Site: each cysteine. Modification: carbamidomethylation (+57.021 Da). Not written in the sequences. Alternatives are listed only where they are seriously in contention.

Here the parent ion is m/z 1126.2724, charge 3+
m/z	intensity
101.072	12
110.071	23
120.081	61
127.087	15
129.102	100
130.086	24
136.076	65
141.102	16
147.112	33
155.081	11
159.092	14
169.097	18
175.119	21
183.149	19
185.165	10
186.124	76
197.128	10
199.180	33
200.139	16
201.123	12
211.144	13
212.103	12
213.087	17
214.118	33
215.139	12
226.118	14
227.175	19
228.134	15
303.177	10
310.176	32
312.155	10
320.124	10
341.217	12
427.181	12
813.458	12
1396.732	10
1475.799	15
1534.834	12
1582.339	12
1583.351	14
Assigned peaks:
120.081	immonium F
129.102	y1-H2O
130.086	y1-NH3
136.076	immonium Y
147.112	y1
186.124	a2
214.118	b2
228.134	AGV internal
310.176	y2
1582.339	y29²⁺
Rank 1: NVGSAGVTVVIVRDDLLGFALRECPSVLEYK (60%)

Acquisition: The material is from Homo sapiens. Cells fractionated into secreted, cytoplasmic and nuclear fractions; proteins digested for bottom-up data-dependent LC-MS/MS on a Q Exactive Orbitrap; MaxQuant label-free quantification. Conditions of this sample: material: primary fibroblasts; treatment: untreated control; extract: cytoplasmic fraction; method: LC-MS/MS data-dependent, Q Exactive, label-free. The peptides result from digestion with trypsin. Spectra were acquired by HCD fragmentation.